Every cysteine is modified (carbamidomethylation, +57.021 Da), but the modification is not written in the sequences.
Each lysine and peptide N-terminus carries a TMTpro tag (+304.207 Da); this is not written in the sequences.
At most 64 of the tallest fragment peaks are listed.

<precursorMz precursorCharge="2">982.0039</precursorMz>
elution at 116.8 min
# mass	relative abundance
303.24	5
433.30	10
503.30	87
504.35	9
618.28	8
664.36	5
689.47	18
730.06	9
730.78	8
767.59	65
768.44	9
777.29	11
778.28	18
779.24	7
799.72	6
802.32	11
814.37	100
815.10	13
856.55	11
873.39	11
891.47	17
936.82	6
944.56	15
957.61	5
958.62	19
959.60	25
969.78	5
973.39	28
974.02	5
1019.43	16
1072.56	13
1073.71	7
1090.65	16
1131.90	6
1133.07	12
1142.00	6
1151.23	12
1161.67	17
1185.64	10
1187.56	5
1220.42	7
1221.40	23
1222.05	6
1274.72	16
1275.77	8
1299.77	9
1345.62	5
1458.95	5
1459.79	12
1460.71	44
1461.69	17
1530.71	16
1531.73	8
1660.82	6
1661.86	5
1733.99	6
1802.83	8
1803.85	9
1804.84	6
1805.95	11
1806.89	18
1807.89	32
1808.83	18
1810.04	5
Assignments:
303.24,y2
503.30,y4
618.28,y5
689.47,y6
802.32,y7
944.56,y9
1072.56,y10
1185.64,y11
1299.77,y12
1530.71,y14
433.30,b1
664.36,b3
778.28,b4
891.47,b5
1019.43,b6
1090.65,b7
1161.67,b8
1274.72,b9
1345.62,b10
1460.71,b11
1660.82,b13
856.55,y8-NH3
873.39,y8 or b5-H2O
504.35,y4 M+1
779.24,b4 M+1
1275.77,b9 M+1
1461.69,b11 M+1
1661.86,b13 M+1
Leading candidate: QCANLQAAIADAEQR
Chance of being right: 98%
Mods: only the fixed ones; Share of listed intensity explained: 44%; Precursor neutral mass: 1961.993 Da

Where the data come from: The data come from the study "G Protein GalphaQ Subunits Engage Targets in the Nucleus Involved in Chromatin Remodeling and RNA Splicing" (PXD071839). The sample was sourced from Homo sapiens. The sample: strain: HEK293A; material: cells; extract: streptavidin pulldown of biotinylated proteins; multiplexed conditions: Galphaq(Q209L)-TurboID, Galphaq(wild type)-TurboID, TurboID-CaaX control. The proteins underwent trypsin digestion. MS instrument: Orbitrap Fusion | fragmentation: CID. Low-resolution MS/MS; allow 0.5 m/z on fragment masses.